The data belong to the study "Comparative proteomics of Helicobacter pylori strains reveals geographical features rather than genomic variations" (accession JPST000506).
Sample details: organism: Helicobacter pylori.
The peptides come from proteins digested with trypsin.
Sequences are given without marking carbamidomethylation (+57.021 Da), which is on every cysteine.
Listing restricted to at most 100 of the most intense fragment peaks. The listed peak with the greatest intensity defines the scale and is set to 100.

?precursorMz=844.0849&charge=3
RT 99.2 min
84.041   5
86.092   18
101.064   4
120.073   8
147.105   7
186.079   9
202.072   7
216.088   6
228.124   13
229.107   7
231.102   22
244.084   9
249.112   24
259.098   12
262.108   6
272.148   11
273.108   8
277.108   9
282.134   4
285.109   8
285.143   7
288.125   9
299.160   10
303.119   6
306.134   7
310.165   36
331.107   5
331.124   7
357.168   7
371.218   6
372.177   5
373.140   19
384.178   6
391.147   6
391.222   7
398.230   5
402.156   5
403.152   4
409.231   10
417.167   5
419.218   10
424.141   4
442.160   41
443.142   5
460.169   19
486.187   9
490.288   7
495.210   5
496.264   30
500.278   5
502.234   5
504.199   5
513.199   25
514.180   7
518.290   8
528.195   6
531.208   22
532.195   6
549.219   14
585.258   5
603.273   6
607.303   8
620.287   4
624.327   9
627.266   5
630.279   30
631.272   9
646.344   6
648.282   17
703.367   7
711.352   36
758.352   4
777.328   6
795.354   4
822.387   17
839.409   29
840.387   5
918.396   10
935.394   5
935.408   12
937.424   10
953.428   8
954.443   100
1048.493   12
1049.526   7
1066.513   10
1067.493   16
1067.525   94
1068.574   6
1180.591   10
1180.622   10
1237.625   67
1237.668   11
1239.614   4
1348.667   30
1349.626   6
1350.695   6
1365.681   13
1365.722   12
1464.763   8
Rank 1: EFNSAVFTGLVQGIIDQSQSVYK [0.99]
Mass error: -16.7 ppm
Explained intensity: 51%
Source protein: Outer membrane protein (B0X41_00140, A0AB36KI59)
Location: 255-277
Labelled peaks: int(DQS) 331.124, b3-H2O 373.140, b4-H2O 460.169, y4 496.264, b5-H2O 531.208, b5-NH3 532.195, b5 549.219, y5-NH3 607.303, y5 624.327, b6-H2O 630.279, b6-NH3 631.272, b6 648.282, y6 711.352, b7 795.354, y7-NH3 822.387, y7 839.409, b9-H2O 935.408, y8-NH3 937.424, b9 953.428, y8 954.443, b10-H2O 1048.493, y9-H2O 1049.526, b10 1066.513, y9 1067.525, y10 1180.622, y11 1237.625, y12-NH3 1348.667, y12 1365.681, y13 1464.763